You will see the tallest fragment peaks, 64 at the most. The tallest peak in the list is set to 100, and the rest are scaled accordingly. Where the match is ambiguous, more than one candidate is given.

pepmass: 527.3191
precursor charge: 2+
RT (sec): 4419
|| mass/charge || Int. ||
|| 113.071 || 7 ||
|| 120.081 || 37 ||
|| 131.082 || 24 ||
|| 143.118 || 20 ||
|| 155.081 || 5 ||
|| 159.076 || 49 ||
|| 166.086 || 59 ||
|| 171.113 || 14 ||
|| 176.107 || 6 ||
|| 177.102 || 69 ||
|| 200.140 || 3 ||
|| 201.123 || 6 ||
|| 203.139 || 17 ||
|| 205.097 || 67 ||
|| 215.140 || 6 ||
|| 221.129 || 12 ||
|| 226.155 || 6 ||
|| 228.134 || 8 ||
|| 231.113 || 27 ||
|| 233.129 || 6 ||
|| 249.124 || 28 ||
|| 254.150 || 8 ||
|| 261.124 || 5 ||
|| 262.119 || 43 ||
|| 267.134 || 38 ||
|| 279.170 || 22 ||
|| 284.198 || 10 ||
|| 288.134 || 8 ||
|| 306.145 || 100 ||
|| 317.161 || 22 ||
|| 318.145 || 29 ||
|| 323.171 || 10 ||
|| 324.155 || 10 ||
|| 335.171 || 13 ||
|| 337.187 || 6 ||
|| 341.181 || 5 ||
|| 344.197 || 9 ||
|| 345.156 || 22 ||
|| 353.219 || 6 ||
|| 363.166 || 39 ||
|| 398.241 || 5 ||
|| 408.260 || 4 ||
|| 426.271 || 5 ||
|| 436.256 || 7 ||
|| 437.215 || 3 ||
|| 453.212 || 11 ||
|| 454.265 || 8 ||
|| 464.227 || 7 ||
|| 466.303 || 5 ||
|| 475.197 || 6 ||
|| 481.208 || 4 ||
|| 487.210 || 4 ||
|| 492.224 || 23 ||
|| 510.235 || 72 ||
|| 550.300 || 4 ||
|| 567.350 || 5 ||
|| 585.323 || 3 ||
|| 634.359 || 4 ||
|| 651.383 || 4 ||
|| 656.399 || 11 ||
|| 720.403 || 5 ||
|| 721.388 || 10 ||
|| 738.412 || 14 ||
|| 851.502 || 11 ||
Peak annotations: 203.139 y2, 656.399 y7, 171.113 b2, 284.198 b3, 398.241 b4, 651.383 b7, 738.412 b8, 851.502 b9, 634.359 b7-NH3, 720.403 b8-H2O, 721.388 b8-NH3, 143.118 a2
Best match: GILNPGVSLLA (0.80)

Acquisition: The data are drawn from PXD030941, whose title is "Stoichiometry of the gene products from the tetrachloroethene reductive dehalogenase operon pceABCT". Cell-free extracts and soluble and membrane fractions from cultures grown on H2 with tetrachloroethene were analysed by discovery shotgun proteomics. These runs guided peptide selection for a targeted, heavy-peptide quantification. Proteolysis was carried out with trypsin. Data were collected on Orbitrap Exploris 480.